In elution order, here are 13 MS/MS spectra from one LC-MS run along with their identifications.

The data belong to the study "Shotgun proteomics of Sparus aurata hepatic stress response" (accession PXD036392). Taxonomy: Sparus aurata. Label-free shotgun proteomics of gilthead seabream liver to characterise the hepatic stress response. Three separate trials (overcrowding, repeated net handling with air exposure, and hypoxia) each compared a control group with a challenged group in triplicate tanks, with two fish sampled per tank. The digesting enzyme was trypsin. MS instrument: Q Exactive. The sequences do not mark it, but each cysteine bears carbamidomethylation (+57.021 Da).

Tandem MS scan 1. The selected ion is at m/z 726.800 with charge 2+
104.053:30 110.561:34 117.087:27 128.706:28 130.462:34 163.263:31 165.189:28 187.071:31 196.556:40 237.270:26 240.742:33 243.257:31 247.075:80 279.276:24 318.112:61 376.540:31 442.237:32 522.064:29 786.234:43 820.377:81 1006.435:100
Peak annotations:
y7	820.377
y9 +GE	1006.435
b2 +MD	247.075
b3 +A	318.112
internal-DA	187.071
imm M	104.053
Best hit: MDAEGESDLENSR, probability 90%
Theoretical neutral mass: 1451.5835 Da
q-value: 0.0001
Source protein: Talin 1 (TLN1, A0A671YKR0)
Residues the ladder does not order: M1-D2, G5-E6, S7-R13

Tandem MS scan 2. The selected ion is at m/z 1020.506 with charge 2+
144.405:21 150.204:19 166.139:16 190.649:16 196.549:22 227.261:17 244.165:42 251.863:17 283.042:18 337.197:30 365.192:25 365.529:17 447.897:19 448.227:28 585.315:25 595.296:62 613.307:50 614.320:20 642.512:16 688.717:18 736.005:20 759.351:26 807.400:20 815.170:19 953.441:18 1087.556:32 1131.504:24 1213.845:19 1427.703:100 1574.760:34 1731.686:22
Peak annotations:
y2 +PK	244.165
y10	1087.556
y13 +PNE	1427.703
y14 +F	1574.760
b4	365.192
b6 +TF	613.307
b9 +PNE	953.441
y7-NH3	759.351
b5-H2O	448.227
b6-H2O	595.296
a4	337.197
a6	585.315
Best hit: VGAHTFPNEPTLQSTDTPK, probability 90%
Theoretical neutral mass: 2038.9960 Da
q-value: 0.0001
Source protein: ATP synthase complex subunit 8 (ATP8, A0A060VHV8)
Residues the ladder does not order: V1-H4, P7-E9, P10-T17, P18-K19

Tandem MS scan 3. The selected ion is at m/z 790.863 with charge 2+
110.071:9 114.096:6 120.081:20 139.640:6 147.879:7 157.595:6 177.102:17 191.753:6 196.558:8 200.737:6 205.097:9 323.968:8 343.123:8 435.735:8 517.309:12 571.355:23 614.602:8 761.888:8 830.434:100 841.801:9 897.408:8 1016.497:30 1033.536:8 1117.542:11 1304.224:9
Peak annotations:
y5	517.309
y8 +PSE	830.434
y10 +GE	1016.497
y11 +T	1117.542
b2 +GF	205.097
a2	177.102
imm F	120.081
Best hit: GFGDSTGEPSEAGLTR, probability 90%
Theoretical neutral mass: 1579.7114 Da
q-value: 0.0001
Residues the ladder does not order: G1-F2, G3-S5, G7-E8, P9-E11, A12-R16

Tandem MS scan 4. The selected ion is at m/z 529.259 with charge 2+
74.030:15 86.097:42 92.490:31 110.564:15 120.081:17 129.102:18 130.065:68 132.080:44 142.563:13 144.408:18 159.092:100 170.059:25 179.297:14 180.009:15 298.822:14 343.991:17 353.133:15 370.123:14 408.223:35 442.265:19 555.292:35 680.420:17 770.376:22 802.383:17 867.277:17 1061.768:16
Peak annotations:
y4	408.223
y5 +F	555.292
y8 +GSA	770.376
y1-H2O	129.102
imm F	120.081
imm W	159.092
Best hit: WTGSAFGGFK, probability 90%
Theoretical neutral mass: 1056.5029 Da
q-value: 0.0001
Source protein: Alcohol dehydrogenase 1-like (LOC115566408, A0A671WYC0)
Residues the ladder does not order: W1-T2, G3-A5, G7-K10

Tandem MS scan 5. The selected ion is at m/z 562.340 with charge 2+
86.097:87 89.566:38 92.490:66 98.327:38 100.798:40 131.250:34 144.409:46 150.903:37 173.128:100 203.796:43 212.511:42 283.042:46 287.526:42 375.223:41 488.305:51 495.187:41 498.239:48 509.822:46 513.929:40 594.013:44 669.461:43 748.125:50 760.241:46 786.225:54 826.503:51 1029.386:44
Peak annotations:
y3 +IDK	375.223
y4 +I	488.305
y8	826.503
y10-H2O(2+)	509.822
a2	173.128
imm L/I	86.097
Best hit: SIPGPAIIIDK, probability 90%
Theoretical neutral mass: 1122.6649 Da
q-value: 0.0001
Source protein: 5-oxoprolinase, ATP-hydrolysing (OPLAH, A0A671WEW8)
Residues the ladder does not order: S1-P3, G4-I7, I9-K11

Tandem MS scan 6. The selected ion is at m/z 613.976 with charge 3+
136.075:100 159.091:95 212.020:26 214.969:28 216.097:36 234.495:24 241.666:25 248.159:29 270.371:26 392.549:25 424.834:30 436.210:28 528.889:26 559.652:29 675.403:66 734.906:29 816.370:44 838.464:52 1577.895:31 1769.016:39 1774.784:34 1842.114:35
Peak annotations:
y2 +TK	248.159
y6	675.403
y7 +Y	838.464
b7	816.370
internal-SQ	216.097
imm Y	136.075
imm W	159.091
Best hit: KEENLSDWYSQVITK, probability 90%
Theoretical neutral mass: 1838.9050 Da
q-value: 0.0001
Source protein: Bifunctional glutamate/proline--tRNA ligase (EPRS1, A0A671YUF6)
Residues the ladder does not order: K1-D7, S10-I13, T14-K15

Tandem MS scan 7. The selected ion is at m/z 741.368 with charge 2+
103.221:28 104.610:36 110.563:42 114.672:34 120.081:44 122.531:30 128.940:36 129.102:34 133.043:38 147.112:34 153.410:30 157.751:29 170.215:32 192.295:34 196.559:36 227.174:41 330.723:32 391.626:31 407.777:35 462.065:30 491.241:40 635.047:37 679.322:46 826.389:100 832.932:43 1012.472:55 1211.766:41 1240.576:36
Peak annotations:
y1 +K	147.112
y4 +TQD	491.241
y6 +TS	679.322
y7 +F	826.389
y8 +W	1012.472
b2 +LL	227.174
y1-H2O	129.102
imm F	120.081
Best hit: LLDQWFTSTQDK, probability 99%
Theoretical neutral mass: 1480.7198 Da
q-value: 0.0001
Source protein: Jagunal homolog 1b (JAGN1, A0A671YXP9)
Residues the ladder does not order: D3-Q4, T7-S8, T9-D11

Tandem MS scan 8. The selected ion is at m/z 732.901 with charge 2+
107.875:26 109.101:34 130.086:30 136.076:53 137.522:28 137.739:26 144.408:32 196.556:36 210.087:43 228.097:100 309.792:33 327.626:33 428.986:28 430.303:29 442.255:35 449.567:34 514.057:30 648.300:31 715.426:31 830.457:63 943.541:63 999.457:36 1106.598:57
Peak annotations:
y4	430.303
y7 +DGL	715.426
y8 +D	830.457
y9 +I	943.541
y10 +Y	1106.598
y1-NH3	130.086
b3-H2O	228.097
imm Y	136.076
Best hit: GSTIYIDDGLIGLK, probability 90%
Theoretical neutral mass: 1463.7872 Da
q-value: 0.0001
Source protein: Pyruvate kinase (PKLR, A0A671X2R5)
Residues the ladder does not order: G1-I4, D8-L10, I11-K14

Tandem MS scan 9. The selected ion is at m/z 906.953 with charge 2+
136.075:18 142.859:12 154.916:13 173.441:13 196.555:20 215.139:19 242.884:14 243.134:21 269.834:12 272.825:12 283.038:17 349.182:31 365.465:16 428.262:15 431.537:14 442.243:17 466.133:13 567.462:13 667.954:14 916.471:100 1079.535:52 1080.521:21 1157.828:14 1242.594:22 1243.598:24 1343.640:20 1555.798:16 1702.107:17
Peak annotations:
y3 +SSR	349.182
y8	916.471
y9 +Y	1079.535
y10 +Y	1242.594
y11 +T	1343.640
b2 +EL	243.134
a2	215.139
imm Y	136.075
y10 isotope	1243.598
Best hit: ELLNTYYPIEIDSSR, probability 90%
Theoretical neutral mass: 1811.8941 Da
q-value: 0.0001
Source protein: 5'-nucleotidase (NT5C3B, A0A671XPD1)
Residues the ladder does not order: E1-L2, L3-N4, P8-D12, S13-R15

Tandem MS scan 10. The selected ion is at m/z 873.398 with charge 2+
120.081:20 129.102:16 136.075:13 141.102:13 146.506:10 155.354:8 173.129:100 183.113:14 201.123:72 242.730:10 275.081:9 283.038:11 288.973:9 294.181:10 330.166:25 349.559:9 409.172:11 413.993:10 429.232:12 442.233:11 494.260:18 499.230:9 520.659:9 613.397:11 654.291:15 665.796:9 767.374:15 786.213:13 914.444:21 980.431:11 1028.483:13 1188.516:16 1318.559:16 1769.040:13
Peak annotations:
y2 +FK	294.181
y4 +EA	494.260
y5 +C	654.291
y6 +L	767.374
y7 +F	914.444
y8 +N	1028.483
y9 +C	1188.516
b2 +SI	201.123
b3 +E	330.166
b4 +V	429.232
y1-H2O	129.102
b2-H2O	183.113
a2	173.129
internal-CN	275.081
imm F	120.081
Best hit: SIEVECNFLCEAFK, probability 99%
Theoretical neutral mass: 1744.7800 Da
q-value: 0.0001
Source protein: Cytochrome P450, family 2, subfamily AD, polypeptide 3 (LOC115592005, A0A671VXF0)
Residues the ladder does not order: S1-I2, E11-A12, F13-K14

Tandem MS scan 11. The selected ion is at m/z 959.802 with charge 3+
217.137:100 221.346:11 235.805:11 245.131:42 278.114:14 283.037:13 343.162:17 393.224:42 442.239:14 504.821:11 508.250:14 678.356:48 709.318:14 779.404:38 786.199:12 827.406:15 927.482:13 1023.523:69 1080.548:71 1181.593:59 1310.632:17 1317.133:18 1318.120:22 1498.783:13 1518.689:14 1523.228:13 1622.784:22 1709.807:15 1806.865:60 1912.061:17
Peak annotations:
y3 +AFR	393.224
y4 +D	508.250
y6 +GL	678.356
y7 +T	779.404
y9 +PF	1023.523
y10 +G	1080.548
y11 +T	1181.593
y12 +E	1310.632
y15 +PNT	1622.784
y16 +S	1709.807
y17 +P	1806.865
y24(2+)	1317.133
b2 +LM	245.131
a2	217.137
internal-LND	343.162
Best hit: LMLNDFLSHPSPNTETGPFTGLDAFR, probability 90%
Theoretical neutral mass: 2876.3803 Da
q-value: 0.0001
Source protein: Hydroxymethylglutaryl-CoA synthase (HMGCS1, A0A671Y364)
Residues the ladder does not order: L1-M2, L3-H9, P12-T14, P18-F19, G21-L22, A24-R26

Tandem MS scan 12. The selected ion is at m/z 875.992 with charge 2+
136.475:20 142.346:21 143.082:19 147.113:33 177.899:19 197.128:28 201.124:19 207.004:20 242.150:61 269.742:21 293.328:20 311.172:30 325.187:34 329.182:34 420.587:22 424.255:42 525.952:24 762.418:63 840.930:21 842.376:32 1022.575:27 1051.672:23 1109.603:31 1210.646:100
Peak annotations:
y1 +K	147.113
y7	762.418
y9 +FL	1022.575
y10 +S	1109.603
y11 +T	1210.646
b2 +AA	143.082
b3 +V	242.150
internal-SI	201.124
Best hit: AAVVSITSFLGSMQLVK, probability 90%
Theoretical neutral mass: 1749.9699 Da
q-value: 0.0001
Residues the ladder does not order: V4-I6, F9-L10, G11-V16

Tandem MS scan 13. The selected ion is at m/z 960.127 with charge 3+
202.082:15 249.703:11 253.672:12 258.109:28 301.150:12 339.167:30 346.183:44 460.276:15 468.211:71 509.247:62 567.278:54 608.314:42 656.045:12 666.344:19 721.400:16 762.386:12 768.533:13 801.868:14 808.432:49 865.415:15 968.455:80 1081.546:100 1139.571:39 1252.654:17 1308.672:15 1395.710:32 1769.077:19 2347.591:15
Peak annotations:
y3 +GNR	346.183
y4 +Y	509.247
y5 +V	608.314
y6 +I	721.400
y7 +S	808.432
y8 +C	968.455
y9 +I	1081.546
y11 +NI	1308.672
y12 +S	1395.710
b3 +GEA	258.109
internal-SN	202.082
internal-SVN	301.150
Best hit: GEAFDTTQSVNYAVSNIICSIVYGNR, probability 90%
Theoretical neutral mass: 2877.3603 Da
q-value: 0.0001
Source protein: Cytochrome P450 2K1-like (LOC115574503, A0A671X451)
Residues the ladder does not order: G1-A3, F4-V14, N16-I17, G24-R26